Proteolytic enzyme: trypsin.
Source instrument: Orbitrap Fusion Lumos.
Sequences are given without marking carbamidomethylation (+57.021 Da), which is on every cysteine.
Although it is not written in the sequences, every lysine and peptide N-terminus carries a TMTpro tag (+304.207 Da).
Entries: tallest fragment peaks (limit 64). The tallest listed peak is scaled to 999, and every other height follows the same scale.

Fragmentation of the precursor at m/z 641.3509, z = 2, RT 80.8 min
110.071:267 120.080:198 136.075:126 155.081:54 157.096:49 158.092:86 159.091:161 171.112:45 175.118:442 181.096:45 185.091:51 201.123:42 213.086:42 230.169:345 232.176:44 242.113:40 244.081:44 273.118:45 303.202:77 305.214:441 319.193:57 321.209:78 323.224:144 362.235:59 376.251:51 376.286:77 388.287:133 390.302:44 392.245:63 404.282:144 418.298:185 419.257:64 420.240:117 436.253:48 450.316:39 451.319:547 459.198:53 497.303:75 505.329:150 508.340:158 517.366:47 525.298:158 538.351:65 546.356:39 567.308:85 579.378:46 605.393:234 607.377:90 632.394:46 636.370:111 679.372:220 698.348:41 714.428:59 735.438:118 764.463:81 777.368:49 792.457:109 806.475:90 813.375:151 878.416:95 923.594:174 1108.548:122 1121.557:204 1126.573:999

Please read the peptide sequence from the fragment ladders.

The precursor appears at m/z 641.3509 with charge 2+; its neutral mass is 1280.687 Da.

The y series goes from the C-terminus, and its starting value is water plus a proton (19.018):
y1 175.118: +156.100 = R
y? 777.368: +602.250 = unidentified residues
y? 878.416: +101.048 = T
MH+ exceeds the last y ion by 403.28, corresponding to V with the terminal +304.21

The b series is read from the N-terminus and starts from a proton (1.007):
b1 404.282: +403.275 = V with the terminal +304.21
b2 505.329: +101.047 = T
b3 636.370: +131.041 = M
b4 735.438: +99.068 = V
b5 806.475: +71.037 = A
What is left from the last b ion to MH+ less water: 457.21 = unidentified residues

b 806.475 plus y 175.118 differs from the neutral mass plus two protons by 301.11 = possibly D + W (order not shown)

These singly charged ions give only part of the sequence: VTMVA[gap 301.11]R.

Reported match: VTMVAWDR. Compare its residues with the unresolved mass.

Gap 301.11 -> WD (301.106)
The peptide's calculated mass is 1280.687 Da.

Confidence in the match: 99%
Peak labels: 175.118 [y1]; 777.368 [y6]; 878.416 [y7]; 404.282 [b1]; 505.329 [b2]; 636.370 [b3]; 735.438 [b4]; 806.475 [b5]; 158.092 [y1-NH3]; 273.118 [y2-NH3]; 459.198 [y3-NH3]; 376.286 [a1]; 159.091 [immonium W]; 305.214 [cleaved tag]